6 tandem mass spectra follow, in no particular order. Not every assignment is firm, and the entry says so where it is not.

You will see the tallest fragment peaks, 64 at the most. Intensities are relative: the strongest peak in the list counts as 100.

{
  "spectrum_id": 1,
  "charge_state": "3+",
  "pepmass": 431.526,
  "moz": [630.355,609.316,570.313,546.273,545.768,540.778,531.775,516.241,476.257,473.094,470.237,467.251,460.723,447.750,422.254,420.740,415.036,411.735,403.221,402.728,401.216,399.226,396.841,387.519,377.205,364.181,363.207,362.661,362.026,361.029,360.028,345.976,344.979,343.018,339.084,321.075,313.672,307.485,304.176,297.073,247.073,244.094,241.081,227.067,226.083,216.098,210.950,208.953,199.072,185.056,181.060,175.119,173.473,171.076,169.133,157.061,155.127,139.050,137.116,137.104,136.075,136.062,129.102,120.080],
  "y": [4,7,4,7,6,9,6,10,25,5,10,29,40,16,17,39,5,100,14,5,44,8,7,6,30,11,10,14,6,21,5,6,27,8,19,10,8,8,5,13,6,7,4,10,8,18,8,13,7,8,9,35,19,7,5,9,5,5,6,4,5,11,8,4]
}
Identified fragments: 175.12 y1+; 401.22 y3+; 362.66 y5++; 460.72 y7++; 307.49 y7+++; 244.09 b2+; 470.24 y4-H3PO4+; 313.67 y5-H3PO4++; 363.21 y6-H3PO4++; 411.74 y7-H3PO4++; 476.26 y8-H3PO4++; 516.24 y8-H2O++; 540.78 y9-H3PO4++; 226.08 b2-H2O+; 227.07 b2-NH3+; 216.10 a2+
Top candidate: NEEPVRS[Phospho]PER (confidence 99%)
Monoisotopic mass: 1291.5558 Da
Residues whose order the peaks leave open: N1-E2, P4-V5, R6-S7, P8-E9

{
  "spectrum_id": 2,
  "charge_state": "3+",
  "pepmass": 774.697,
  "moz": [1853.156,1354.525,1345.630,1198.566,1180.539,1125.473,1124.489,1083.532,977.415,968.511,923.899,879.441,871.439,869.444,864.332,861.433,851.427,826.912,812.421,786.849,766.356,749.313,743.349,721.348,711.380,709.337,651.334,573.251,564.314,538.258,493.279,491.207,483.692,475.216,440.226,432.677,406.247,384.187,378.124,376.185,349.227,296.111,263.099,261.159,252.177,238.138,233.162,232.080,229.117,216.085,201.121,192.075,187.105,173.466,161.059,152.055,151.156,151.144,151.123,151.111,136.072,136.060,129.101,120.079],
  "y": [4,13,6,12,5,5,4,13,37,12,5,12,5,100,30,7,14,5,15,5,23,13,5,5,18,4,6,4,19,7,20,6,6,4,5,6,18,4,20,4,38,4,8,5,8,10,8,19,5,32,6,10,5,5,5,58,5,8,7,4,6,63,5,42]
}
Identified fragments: 252.18 y2+; 349.23 y3+; 406.25 y4+; 493.28 y5+; 564.31 y6+; 711.38 y7+; 812.42 y8+; 869.44 y9+; 968.51 y10+; 1083.53 y11+; 1198.57 y12+; 1345.63 y13+; 749.31 b6+; 864.33 b7+; 432.68 b7++; 977.42 b8+; 1124.49 b9+; 1354.53 b11+; 238.14 y5-H2O++; 851.43 y9-H2O+; 1180.54 y12-H2O+; 721.35 y14-NH3++; 538.26 b5-H3PO4+; 651.33 b6-H3PO4+; 766.36 b7-H3PO4+; 879.44 b8-H3PO4+; 440.23 b8-H3PO4++; 201.12 int LD-CO; 229.12 int LD; 233.16 int LF-CO; 261.16 int LF; 263.10 int FD; 376.19 int DLF; 378.12 int FDD; 491.21 int DLFD; 120.08 immonium F
Top candidate: SSR[Label:13C(6)15N(4)]S[Phospho]QLDLFDDVGTFASGPPK[Label:13C(6)15N(2)] (confidence 40%) or SS[Phospho]R[Label:13C(6)15N(4)]SQLDLFDDVGTFASGPPK[Label:13C(6)15N(2)] (confidence 35%) or S[Phospho]SR[Label:13C(6)15N(4)]SQLDLFDDVGTFASGPPK[Label:13C(6)15N(2)] (confidence 25%)

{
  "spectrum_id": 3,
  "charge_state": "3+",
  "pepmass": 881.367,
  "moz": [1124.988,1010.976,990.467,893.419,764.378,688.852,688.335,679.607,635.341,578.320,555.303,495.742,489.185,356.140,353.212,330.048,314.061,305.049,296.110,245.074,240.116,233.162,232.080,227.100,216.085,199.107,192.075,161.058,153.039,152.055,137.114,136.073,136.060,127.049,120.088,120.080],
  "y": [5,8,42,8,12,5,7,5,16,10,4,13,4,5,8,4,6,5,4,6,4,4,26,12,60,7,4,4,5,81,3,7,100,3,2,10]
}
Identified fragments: nothing assigned
Top candidate: unassigned

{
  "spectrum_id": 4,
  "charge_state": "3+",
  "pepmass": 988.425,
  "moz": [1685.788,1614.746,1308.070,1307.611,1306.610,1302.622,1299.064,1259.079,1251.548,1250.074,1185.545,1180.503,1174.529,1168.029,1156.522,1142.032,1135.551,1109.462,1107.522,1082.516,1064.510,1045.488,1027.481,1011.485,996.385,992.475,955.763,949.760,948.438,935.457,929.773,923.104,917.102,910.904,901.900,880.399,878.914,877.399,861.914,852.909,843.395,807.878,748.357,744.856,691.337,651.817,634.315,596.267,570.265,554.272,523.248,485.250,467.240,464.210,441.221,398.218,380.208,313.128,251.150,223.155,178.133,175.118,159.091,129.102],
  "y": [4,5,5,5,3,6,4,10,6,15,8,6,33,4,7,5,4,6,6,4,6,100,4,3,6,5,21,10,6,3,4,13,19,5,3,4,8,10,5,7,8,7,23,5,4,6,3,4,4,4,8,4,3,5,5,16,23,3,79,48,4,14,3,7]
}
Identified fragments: 175.12 y1+; 464.21 y4+; 634.32 y6+; 691.34 y7+; 748.36 y8+; 877.40 y9+; 948.44 y10+; 1045.49 y11+; 523.25 y11++; 1174.53 y12+; 1302.62 y13+; 651.82 y13++; 744.86 y14++; 251.15 b2+; 398.22 b3+; 485.25 b4+; 996.39 b8+; 1109.46 b9+; 1180.50 b10+; 1251.55 b11+; 1027.48 y11-H2O+; 1614.75 y16-H3PO4+; 807.88 y16-H3PO4++; 1685.79 y17-H3PO4+; 843.40 y17-H3PO4++; 878.91 y18-H3PO4++; 935.46 y19-H3PO4++; 992.48 y20-H3PO4++; 1107.52 y22-H3PO4++; 1308.07 y25-H3PO4++; 380.21 b3-H2O+; 467.24 b4-H2O+; 554.27 b5-H3PO4+; 1011.49 b9-H3PO4+; 1082.52 b10-H3PO4+; 910.90 b16-H3PO4++; 223.16 a2+; 955.76 precursor-H3PO4+++; 159.09 immonium W
Top candidate: HLFSS[Phospho]TENLAAGS[Phospho]WKEPAEGGGLSSDR (confidence 60%) or HLFSST[Phospho]ENLAAGS[Phospho]WKEPAEGGGLSSDR (confidence 35%)

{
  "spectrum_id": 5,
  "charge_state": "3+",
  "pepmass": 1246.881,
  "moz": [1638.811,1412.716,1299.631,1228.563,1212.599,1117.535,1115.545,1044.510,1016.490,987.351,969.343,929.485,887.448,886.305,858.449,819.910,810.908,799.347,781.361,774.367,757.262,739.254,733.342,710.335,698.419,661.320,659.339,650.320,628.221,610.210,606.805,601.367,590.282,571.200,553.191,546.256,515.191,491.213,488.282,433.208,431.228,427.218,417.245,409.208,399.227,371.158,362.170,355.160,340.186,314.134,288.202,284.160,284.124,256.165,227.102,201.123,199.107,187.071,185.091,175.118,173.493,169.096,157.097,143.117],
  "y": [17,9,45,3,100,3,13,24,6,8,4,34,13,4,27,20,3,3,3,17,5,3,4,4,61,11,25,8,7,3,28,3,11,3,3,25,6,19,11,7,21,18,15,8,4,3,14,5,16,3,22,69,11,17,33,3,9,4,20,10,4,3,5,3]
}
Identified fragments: 175.12 y1+; 288.20 y2+; 417.25 y3+; 488.28 y4+; 601.37 y5+; 698.42 y6+; 858.45 y7+; 929.49 y8+; 1044.51 y9+; 1115.55 y10+; 1212.60 y11+; 606.81 y11++; 1299.63 y12+; 650.32 y12++; 1412.72 y13+; 1638.81 y15+; 819.91 y15++; 185.09 b2+; 284.16 b3+; 431.23 b4+; 546.26 b5+; 659.34 b6+; 774.37 b7+; 887.45 b8+; 1016.49 b9+; 1117.54 b10+; 810.91 y15-H2O++; 1228.56 b11-H2O+; 157.10 a2+; 256.17 a3+; 169.10 int PA; 187.07 int EG; 199.11 int EP-CO; 201.12 int LS; 227.10 int EP; 284.12 int GEP; 340.19 int PEL; 355.16 int PADA; 362.17 int VFD; 371.16 int SPAD; 427.22 int PELS; 433.21 int AVFD; 491.21 int FDLD; 515.19 int PADAC[Carbamidomethyl]
Top candidate: [Acetyl]-AAVFDLDLETEEGS[Phospho]EGEGEPELSPADAC[Carbamidomethyl]PLAELR (confidence 90%) or [Acetyl]-AAVFDLDLET[Phospho]EEGSEGEGEPELSPADAC[Carbamidomethyl]PLAELR (confidence 5%)
Monoisotopic mass: 3737.6179 Da
Residues whose order the peaks leave open: A1-A2, E11-E19, P20-E21

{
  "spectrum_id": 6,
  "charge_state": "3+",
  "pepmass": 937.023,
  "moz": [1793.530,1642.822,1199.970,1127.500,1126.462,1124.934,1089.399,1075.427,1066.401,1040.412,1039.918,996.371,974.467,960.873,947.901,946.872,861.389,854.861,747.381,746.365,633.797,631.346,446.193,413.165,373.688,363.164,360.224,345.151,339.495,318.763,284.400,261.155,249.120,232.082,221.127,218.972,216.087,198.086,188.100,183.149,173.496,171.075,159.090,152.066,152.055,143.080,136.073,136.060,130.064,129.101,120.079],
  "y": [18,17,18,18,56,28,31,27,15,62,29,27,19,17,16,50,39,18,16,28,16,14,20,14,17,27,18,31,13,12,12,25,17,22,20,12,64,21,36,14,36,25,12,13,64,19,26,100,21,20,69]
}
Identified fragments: 261.16 y2+; 360.22 y3+; 631.35 y5+; 746.37 y6+; 373.69 y6++; 861.39 y7+; 974.47 y8+; 633.80 y10++; 216.09 b2+; 363.16 b3+; 129.10 y1-H2O+; 854.86 y14-H3PO4++; 198.09 b2-H2O+; 345.15 b3-H2O+; 446.19 b4-H2O+; 188.10 a2+; 120.08 immonium F; 136.07 immonium Y; 159.09 immonium W
Top candidate: NTFTAWS[Phospho]DEES[Phospho]DYEIDDRDVNK (confidence 80%) or something else (confidence 20%)

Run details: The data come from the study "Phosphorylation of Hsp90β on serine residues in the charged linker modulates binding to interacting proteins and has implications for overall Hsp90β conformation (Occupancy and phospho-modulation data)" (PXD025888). Organism(s): Homo sapiens. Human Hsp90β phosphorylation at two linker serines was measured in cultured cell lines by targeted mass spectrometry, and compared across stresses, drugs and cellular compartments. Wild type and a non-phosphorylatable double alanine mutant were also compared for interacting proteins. Acquired on Orbitrap Fusion.